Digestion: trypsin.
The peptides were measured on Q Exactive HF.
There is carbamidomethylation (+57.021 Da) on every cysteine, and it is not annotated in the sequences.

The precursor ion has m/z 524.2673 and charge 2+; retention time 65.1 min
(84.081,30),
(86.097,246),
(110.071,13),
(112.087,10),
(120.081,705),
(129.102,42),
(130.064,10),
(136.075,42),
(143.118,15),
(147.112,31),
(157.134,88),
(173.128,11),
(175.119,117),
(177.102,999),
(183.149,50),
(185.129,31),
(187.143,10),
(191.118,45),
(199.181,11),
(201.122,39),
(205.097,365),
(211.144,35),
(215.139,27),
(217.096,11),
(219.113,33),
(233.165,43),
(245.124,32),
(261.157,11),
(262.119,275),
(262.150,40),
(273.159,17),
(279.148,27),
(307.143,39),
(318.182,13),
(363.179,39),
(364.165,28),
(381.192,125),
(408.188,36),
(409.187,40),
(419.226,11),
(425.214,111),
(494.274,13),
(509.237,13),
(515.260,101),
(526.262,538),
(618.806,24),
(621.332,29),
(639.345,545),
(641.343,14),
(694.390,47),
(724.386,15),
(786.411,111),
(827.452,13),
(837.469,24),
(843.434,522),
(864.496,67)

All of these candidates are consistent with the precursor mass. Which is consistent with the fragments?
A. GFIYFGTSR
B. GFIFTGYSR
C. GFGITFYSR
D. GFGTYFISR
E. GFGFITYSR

Choice E, GFGFITYSR. How many b and y ions match? 5 for A, 6 for B, 7 for C, 6 for D and 10 for E.

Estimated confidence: very high, 99%
Identified fragments:
mz,ion
86.097,imm. L/I
112.087,imm. R-NH3
120.081,imm. F
136.075,imm. Y
175.119,y1
177.102,a2
187.143,int IT-CO
205.097,b2
215.139,int IT
233.165,int FI-CO
245.124,y2-NH3
261.157,int FI
262.119,b3
262.150,y2
318.182,int GFI
381.192,a4
408.188,y3-NH3
409.187,b4
419.226,int GFIT
425.214,y3
509.237,y4-NH3
515.260,precursor-H2O++
526.262,y4
621.332,y5-H2O
639.345,y5
786.411,y6
843.434,y7